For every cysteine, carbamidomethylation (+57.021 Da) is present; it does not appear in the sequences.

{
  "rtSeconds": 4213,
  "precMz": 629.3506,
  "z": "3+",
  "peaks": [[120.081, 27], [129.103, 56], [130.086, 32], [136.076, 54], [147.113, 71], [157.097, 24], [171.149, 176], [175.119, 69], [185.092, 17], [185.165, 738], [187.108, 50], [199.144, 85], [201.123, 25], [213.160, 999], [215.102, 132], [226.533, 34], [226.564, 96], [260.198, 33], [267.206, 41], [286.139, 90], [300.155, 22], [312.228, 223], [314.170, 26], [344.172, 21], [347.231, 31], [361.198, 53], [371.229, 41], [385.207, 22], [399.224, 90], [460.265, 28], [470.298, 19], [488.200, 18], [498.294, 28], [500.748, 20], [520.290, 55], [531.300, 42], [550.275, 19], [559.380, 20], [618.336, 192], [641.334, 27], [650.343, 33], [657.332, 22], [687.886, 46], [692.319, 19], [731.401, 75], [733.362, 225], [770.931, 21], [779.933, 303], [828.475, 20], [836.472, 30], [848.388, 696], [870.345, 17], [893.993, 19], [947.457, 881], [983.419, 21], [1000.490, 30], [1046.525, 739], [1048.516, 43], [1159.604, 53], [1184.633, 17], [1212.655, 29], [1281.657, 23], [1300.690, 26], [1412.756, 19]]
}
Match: VDIPSYQVRPGDVISIK
Probability correct: 90%
Modified residues: none
Formula: C85H140N22O26
Theoretical neutral mass: 1885.0309 Da
Intensity explained: 15%
Backbone bonds with an ion: 11 of 16
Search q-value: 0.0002
Source protein: Small ribosomal subunit protein uS4 (rpsD, H9UD70)
Residues: 132-148
Protein's organism: Fervidobacterium pennivorans
Order taken from the database: Y6-R9, P10-G11, V13-I14
Fragment ions: 779.933 = y14++ | 215.102 = b2 | 731.401 = y13++ | 147.113 = y1 | 129.103 = y1-H2O | 520.290 = y14+++ | 136.076 = Imm-Y | 187.108 = a2 | 687.886 = y12++ | 260.198 = y2 | 130.086 = y1-NH3 | 347.231 = y3 | 836.472 = y15++ | 1212.655 = b11 | 657.332 = b6-H2O | 770.931 = y14-H2O++ | 828.475 = y8 | 559.380 = y5 | 893.993 = y16++

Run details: The material is from Fervidobacterium pennivorans DSM 9078. The sample: strain: DSM 9078; genome: CP003260. Proteins were digested with trypsin. The data come from Orbitrap Exploris 480.